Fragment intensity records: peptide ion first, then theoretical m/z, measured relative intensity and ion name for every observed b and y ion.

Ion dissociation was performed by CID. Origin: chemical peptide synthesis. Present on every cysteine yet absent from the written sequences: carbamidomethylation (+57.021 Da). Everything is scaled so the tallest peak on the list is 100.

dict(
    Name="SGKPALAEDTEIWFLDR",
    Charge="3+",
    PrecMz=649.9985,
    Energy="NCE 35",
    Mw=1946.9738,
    peak_mz=np.array([202.119, 221.126, 273.156, 275.653, 290.146, 313.187, 368.692, 370.208, 377.708, 403.230, 425.235, 435.222, 441.246, 485.746, 489.756, 550.267, 550.298, 554.330, 597.793, 606.809, 625.367, 662.314, 697.833, 699.849, 736.378, 754.375, 754.409, 773.383, 789.894, 829.925, 838.420, 849.462, 869.436, 902.467, 970.484, 978.504, 1079.552, 1099.527, 1194.579, 1212.611, 1394.659]),
    rel_int=np.array([1, 1, 8, 1, 18, 1, 13, 1, 3, 23, 10, 3, 2, 14, 4, 100, 100, 14, 24, 64, 13, 1, 1, 35, 91, 8, 8, 18, 1, 28, 5, 33, 3, 1, 3, 11, 2, 15, 2, 8, 1]),
    assignment=["y3(2+)", "b5(2+)", "b3", "y4(2+)", "y2", "b7(2+)", "y5(2+)", "b4", "b8(2+)", "y3", "y6(2+)", "b9(2+)", "b5", "b10(2+)", "y7(2+)", "b11(2+)", "y4", "b6", "y9(2+)", "b12(2+)", "b7", "y10(2+)", "y11(2+)", "b13(2+)", "y5", "y12(2+)", "b8", "b14(2+)", "y13(2+)", "b15(2+)", "y14(2+)", "y6", "b9", "y15(2+)", "b10", "y7", "y8", "b11", "y9", "b12", "y11"]
)

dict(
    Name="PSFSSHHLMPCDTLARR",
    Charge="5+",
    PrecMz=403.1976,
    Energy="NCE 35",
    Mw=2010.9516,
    peak_mz=np.array([166.114, 172.452, 175.119, 185.092, 206.134, 244.477, 258.174, 260.786, 298.480, 308.698, 322.145, 330.171, 332.160, 342.160, 366.212, 373.851, 390.675, 419.193, 427.855, 446.227, 447.217, 457.232, 466.197, 499.880, 502.919, 506.225, 512.737, 515.341, 531.929, 537.575, 560.273, 561.254, 561.263, 609.963, 613.287, 616.389, 616.816, 641.279, 643.283, 685.345, 698.792, 731.416, 749.316, 753.874, 780.342, 797.391, 841.377, 891.447, 893.426, 919.427, 1024.467]),
    rel_int=np.array([1, 1, 1, 1, 1, 1, 1, 1, 3, 10, 1, 100, 1, 23, 19, 3, 6, 2, 2, 8, 68, 1, 5, 2, 1, 1, 53, 1, 1, 1, 1, 2, 2, 1, 1, 1, 1, 1, 1, 1, 1, 1, 1, 1, 1, 1, 1, 1, 1, 1, 1]),
    assignment=["y2(2+)", "y4(3+)", "y1", "b2", "y5(3+)", "y6(3+)", "y4(2+)", "b7(3+)", "b8(3+)", "y5(2+)", "b6(2+)", "y8(3+)", "b3", "b9(3+)", "y6(2+)", "y9(3+)", "b7(2+)", "b4", "b11(3+)", "y7(2+)", "b8(2+)", "y11(3+)", "b12(3+)", "b13(3+)", "y12(3+)", "b5", "b9(2+)", "y4", "y13(3+)", "b14(3+)", "y9(2+)", "b15(3+)", "b10(2+)", "y15(3+)", "b16(3+)", "y5", "y10(2+)", "b11(2+)", "b6", "y11(2+)", "b12(2+)", "y6", "b13(2+)", "y12(2+)", "b7", "y13(2+)", "b15(2+)", "y7", "b8", "b16(2+)", "b9"]
)

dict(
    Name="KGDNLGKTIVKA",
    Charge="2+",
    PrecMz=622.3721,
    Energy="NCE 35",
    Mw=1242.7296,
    peak_mz=np.array([186.124, 218.150, 293.153, 301.151, 317.218, 330.226, 357.201, 415.194, 415.279, 430.302, 464.267, 472.300, 513.801, 528.278, 529.814, 531.350, 558.325, 577.848, 585.299, 659.445, 713.394, 716.466, 814.442, 829.551, 927.526, 943.594, 1026.594, 1058.620, 1115.642, 1154.689]),
    rel_int=np.array([1, 1, 1, 1, 1, 1, 3, 1, 1, 1, 6, 11, 2, 7, 3, 1, 5, 100, 3, 2, 1, 5, 1, 2, 23, 2, 10, 1, 18, 1]),
    assignment=["b2", "y2", "b6(2+)", "b3", "y3", "y6(2+)", "b7(2+)", "b4", "y8(2+)", "y4", "b9(2+)", "y9(2+)", "b10(2+)", "b5", "y10(2+)", "y5", "y11(2+)", "b11(2+)", "b6", "y6", "b7", "y7", "b8", "y8", "b9", "y9", "b10", "y10", "y11", "b11"]
)

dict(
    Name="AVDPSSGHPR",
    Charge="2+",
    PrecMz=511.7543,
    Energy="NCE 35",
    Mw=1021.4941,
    peak_mz=np.array([171.113, 175.119, 272.172, 277.146, 286.140, 320.662, 369.188, 376.172, 409.231, 424.698, 426.702, 466.252, 470.225, 476.236, 553.284, 557.257, 614.278, 640.316, 737.369, 751.337, 848.390, 852.396]),
    rel_int=np.array([7, 5, 20, 1, 16, 4, 100, 1, 3, 1, 71, 11, 3, 8, 8, 2, 2, 7, 35, 12, 1, 14]),
    assignment=["b2", "y1", "y2", "y5(2+)", "b3", "y6(2+)", "y7(2+)", "b8(2+)", "y3", "b9(2+)", "y8(2+)", "y4", "b5", "y9(2+)", "y5", "b6", "b7", "y6", "y7", "b8", "b9", "y8"]
)

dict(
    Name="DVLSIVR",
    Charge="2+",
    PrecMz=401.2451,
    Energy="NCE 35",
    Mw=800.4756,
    peak_mz=np.array([175.119, 215.103, 274.187, 294.197, 328.187, 387.271, 415.219, 474.303, 528.303, 587.388, 627.371, 686.456]),
    rel_int=np.array([21, 54, 29, 5, 42, 36, 20, 97, 12, 100, 7, 1]),
    assignment=["y1", "b2", "y2", "y5(2+)", "b3", "y3", "b4", "y4", "b5", "y5", "b6", "y6"]
)

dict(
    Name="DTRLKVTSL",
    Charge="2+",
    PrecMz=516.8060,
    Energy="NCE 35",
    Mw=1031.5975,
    peak_mz=np.array([217.082, 219.134, 274.176, 307.685, 320.182, 330.718, 357.219, 373.183, 407.743, 408.769, 419.250, 451.259, 459.293, 486.267, 547.345, 614.362, 660.429, 713.430, 814.478, 816.530, 901.510, 917.578]),
    rel_int=np.array([1, 4, 1, 1, 2, 1, 1, 1, 4, 1, 1, 5, 100, 4, 1, 5, 1, 7, 3, 1, 1, 1]),
    assignment=["b2", "y2", "y5(2+)", "b5(2+)", "y3", "y6(2+)", "b6(2+)", "b3", "b7(2+)", "y7(2+)", "y4", "b8(2+)", "y8(2+)", "b4", "y5", "b5", "y6", "b6", "b7", "y7", "b8", "y8"]
)

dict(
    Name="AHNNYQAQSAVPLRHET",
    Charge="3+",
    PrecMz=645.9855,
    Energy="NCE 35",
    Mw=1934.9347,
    peak_mz=np.array([209.103, 219.098, 249.108, 300.630, 323.146, 328.180, 364.659, 376.706, 386.167, 400.178, 426.240, 437.189, 461.759, 464.207, 505.275, 507.723, 542.268, 543.242, 569.304, 592.776, 600.253, 604.823, 655.352, 668.852, 728.311, 750.384, 752.405, 775.895, 799.348, 807.405, 844.424, 851.473, 864.427, 908.945, 922.510, 927.407, 932.956, 1009.543, 1014.439, 1085.476, 1137.601, 1184.544, 1208.638, 1336.697, 1394.681, 1499.760]),
    rel_int=np.array([7, 1, 1, 1, 1, 1, 1, 14, 2, 4, 5, 2, 3, 4, 4, 8, 3, 11, 3, 7, 8, 3, 2, 2, 7, 5, 100, 4, 6, 9, 9, 13, 70, 1, 5, 3, 1, 7, 1, 9, 1, 8, 1, 1, 1, 1]),
    assignment=["b2", "b4(2+)", "y2", "b5(2+)", "b3", "y5(2+)", "b6(2+)", "y6(2+)", "y3", "b7(2+)", "y7(2+)", "b4", "y8(2+)", "b8(2+)", "y9(2+)", "b9(2+)", "y4", "b10(2+)", "y10(2+)", "b11(2+)", "b5", "y11(2+)", "y5", "y12(2+)", "b6", "y13(2+)", "y6", "b14(2+)", "b7", "y14(2+)", "b15(2+)", "y7", "y15(2+)", "b16(2+)", "y8", "b8", "y16(2+)", "y9", "b9", "b10", "y10", "b11", "y11", "y12", "b13", "y13"]
)

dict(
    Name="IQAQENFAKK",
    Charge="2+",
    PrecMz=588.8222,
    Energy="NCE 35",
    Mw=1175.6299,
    peak_mz=np.array([242.150, 275.208, 304.182, 313.187, 346.245, 432.732, 441.246, 468.251, 493.313, 532.280, 570.288, 607.356, 684.331, 736.399, 831.400, 864.457, 902.437, 935.495, 1030.532, 1063.553]),
    rel_int=np.array([21, 2, 1, 6, 3, 1, 2, 18, 4, 25, 11, 10, 2, 15, 2, 18, 4, 100, 5, 1]),
    assignment=["b2", "y2", "y5(2+)", "b3", "y3", "y7(2+)", "b4", "y8(2+)", "y4", "y9(2+)", "b5", "y5", "b6", "y6", "b7", "y7", "b8", "y8", "b9", "y9"]
)

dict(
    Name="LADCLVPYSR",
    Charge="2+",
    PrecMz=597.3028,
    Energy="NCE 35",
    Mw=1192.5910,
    peak_mz=np.array([175.119, 185.128, 262.151, 300.155, 311.171, 425.214, 447.729, 460.186, 505.242, 522.267, 540.761, 573.270, 621.336, 672.339, 734.420, 769.391, 894.450, 932.455, 1009.477, 1019.487, 1080.514]),
    rel_int=np.array([1, 1, 1, 2, 1, 2, 1, 4, 7, 100, 1, 13, 24, 59, 7, 1, 4, 1, 7, 1, 1]),
    assignment=["y1", "b2", "y2", "b3", "y5(2+)", "y3", "y7(2+)", "b4", "y8(2+)", "y4", "y9(2+)", "b5", "y5", "b6", "y6", "b7", "y7", "b8", "y8", "b9", "y9"]
)

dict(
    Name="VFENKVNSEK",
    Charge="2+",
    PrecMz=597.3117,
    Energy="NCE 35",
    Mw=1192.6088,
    peak_mz=np.array([247.144, 276.155, 359.200, 363.187, 376.187, 409.722, 416.222, 474.243, 477.230, 490.230, 524.259, 547.777, 576.299, 618.325, 704.394, 717.393, 818.437, 831.436, 918.468, 947.479, 1047.510, 1094.548]),
    rel_int=np.array([19, 4, 1, 12, 8, 10, 2, 23, 27, 4, 3, 100, 41, 5, 14, 14, 49, 12, 5, 69, 14, 5]),
    assignment=["b2", "y2", "b6(2+)", "y3", "b3", "y7(2+)", "b7(2+)", "y8(2+)", "y4", "b4", "b9(2+)", "y9(2+)", "y5", "b5", "y6", "b6", "y7", "b7", "b8", "y8", "b9", "y9"]
)

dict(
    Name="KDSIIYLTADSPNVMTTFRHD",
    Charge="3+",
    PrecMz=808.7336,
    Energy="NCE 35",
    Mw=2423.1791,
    peak_mz=np.array([244.129, 271.104, 279.168, 331.161, 338.164, 388.688, 417.242, 427.205, 444.245, 454.208, 503.284, 503.742, 557.329, 560.764, 560.798, 574.273, 604.314, 609.290, 652.806, 652.840, 675.321, 709.862, 710.320, 720.393, 745.838, 759.396, 776.369, 796.362, 833.477, 852.904, 875.440, 907.409, 925.964, 934.436, 934.524, 990.978, 999.498, 1005.562, 1006.477, 1047.520, 1077.549, 1091.036, 1120.520, 1120.589, 1146.078, 1148.549, 1207.620, 1217.573, 1304.605, 1304.673, 1418.716, 1419.632, 1490.669, 1517.785, 1591.717, 1648.825, 1704.801, 1749.873, 1850.920, 1867.864]),
    rel_int=np.array([3, 4, 1, 1, 3, 2, 1, 10, 4, 7, 2, 2, 19, 4, 4, 100, 4, 29, 73, 73, 24, 4, 19, 21, 14, 13, 41, 30, 19, 25, 1, 47, 13, 68, 68, 24, 4, 7, 13, 7, 16, 14, 33, 33, 2, 49, 14, 29, 10, 10, 3, 5, 1, 2, 1, 1, 1, 1, 1, 1]),
    assignment=["b2", "y2", "b5(2+)", "b3", "y5(2+)", "y6(2+)", "b7(2+)", "y3", "b4", "y7(2+)", "b9(2+)", "y8(2+)", "b5", "y9(2+)", "b10(2+)", "y4", "b11(2+)", "y10(2+)", "y11(2+)", "b12(2+)", "y5", "b13(2+)", "y12(2+)", "b6", "y13(2+)", "b14(2+)", "y6", "y14(2+)", "b7", "y15(2+)", "b16(2+)", "y7", "b17(2+)", "y16(2+)", "b8", "y17(2+)", "b18(2+)", "b9", "y8", "y18(2+)", "b19(2+)", "y19(2+)", "y9", "b10", "b20(2+)", "y20(2+)", "b11", "y10", "y11", "b12", "b13", "y12", "y13", "b14", "y14", "b15", "y15", "b16", "b17", "y16"]
)

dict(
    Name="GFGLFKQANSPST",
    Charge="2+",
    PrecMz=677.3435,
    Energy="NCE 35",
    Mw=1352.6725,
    peak_mz=np.array([205.097, 207.098, 262.119, 304.150, 375.203, 391.182, 425.235, 490.246, 505.225, 522.271, 525.772, 546.788, 574.298, 575.299, 576.262, 617.814, 648.833, 650.366, 704.321, 778.425, 832.416, 849.462, 963.505, 979.484, 1050.537, 1092.568, 1147.589, 1149.590, 1234.621]),
    rel_int=np.array([2, 1, 7, 48, 10, 31, 1, 1, 11, 21, 2, 4, 6, 10, 7, 23, 2, 25, 13, 11, 29, 28, 58, 43, 100, 2, 1, 3, 1]),
    assignment=["b2", "y2", "b3", "y3", "b4", "y4", "b8(2+)", "y9(2+)", "y5", "b5", "b10(2+)", "y10(2+)", "b11(2+)", "y11(2+)", "y6", "b12(2+)", "y12(2+)", "b6", "y7", "b7", "y8", "b8", "b9", "y9", "b10", "y10", "b11", "y11", "b12"]
)

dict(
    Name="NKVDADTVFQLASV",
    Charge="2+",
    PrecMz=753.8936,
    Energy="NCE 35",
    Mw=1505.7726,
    peak_mz=np.array([243.145, 276.155, 342.214, 389.239, 422.214, 457.241, 495.748, 517.298, 528.278, 559.777, 616.320, 643.305, 651.838, 664.366, 695.354, 696.872, 763.435, 843.421, 864.483, 979.509, 990.489, 1050.547, 1118.548, 1165.573, 1231.632, 1264.642, 1302.669, 1389.701]),
    rel_int=np.array([5, 12, 7, 14, 1, 10, 2, 18, 16, 8, 53, 52, 80, 68, 71, 5, 2, 100, 10, 9, 41, 7, 37, 7, 36, 9, 42, 1]),
    assignment=["b2", "y3", "b3", "y4", "b8(2+)", "b4", "b9(2+)", "y5", "b5", "b10(2+)", "b11(2+)", "b6", "b12(2+)", "y6", "b13(2+)", "y13(2+)", "y7", "b8", "y8", "y9", "b9", "y10", "b10", "y11", "b11", "y12", "b12", "b13"]
)